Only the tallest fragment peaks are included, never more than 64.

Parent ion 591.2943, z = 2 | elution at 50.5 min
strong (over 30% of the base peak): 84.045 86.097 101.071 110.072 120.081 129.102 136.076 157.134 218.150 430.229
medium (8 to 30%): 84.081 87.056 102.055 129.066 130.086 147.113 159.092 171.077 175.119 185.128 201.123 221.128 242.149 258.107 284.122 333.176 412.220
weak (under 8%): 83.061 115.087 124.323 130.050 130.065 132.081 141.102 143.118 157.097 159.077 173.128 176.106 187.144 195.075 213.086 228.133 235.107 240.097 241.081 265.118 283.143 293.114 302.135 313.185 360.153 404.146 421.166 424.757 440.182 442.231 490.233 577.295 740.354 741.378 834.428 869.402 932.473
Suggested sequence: ALQEYFPN[Deamidated]AK
Est. probability: 99%
Modifications: deamidation on N8 | Formula: C55H80N12O17 | Calculated monoisotopic mass: 1180.5764 Da | Precursor error: -2.0 ppm | Matched intensity: 77% | Bond coverage: 8 of 9 | Measured neutral mass: 1180.574 Da | Residues whose order the peaks leave open: A1-L2
Fragment matches: imm(E-H2O) = 84.045 | imm(K-NH3) = 84.081 | imm(L/I) = 86.097 | imm(Q) = 101.071 | imm(E) = 102.055 | imm(F) = 120.081 | y1-H2O = 129.102 | y1-NH3 = 130.086 | imm(Y) = 136.076 | y1 = 147.113 | a2 = 157.134 | b2 = 185.128 | y2-NH3 = 201.123 | int. PN[Deamidated] = 213.086 | y2 = 218.150 | int. QE-H2O = 240.097 | int. LQ = 242.149 | int. QE = 258.107 | int. EY-CO = 265.118 | int. PN[Deamidated]A = 284.122 | int. EY = 293.114 | b3 = 313.185 | y3 = 333.176 | int. FPN[Deamidated] = 360.153 | y4-H2O = 412.220 | y4 = 430.229 | int. EYF = 440.182 | b4 = 442.231 | y8-H2O(2+) = 490.233 | y5 = 577.295 | y6 = 740.354 | y7 = 869.402

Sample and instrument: Proteins were digested with trypsin. The mass spectrometer used was Q Exactive, with HCD as the fragmentation method.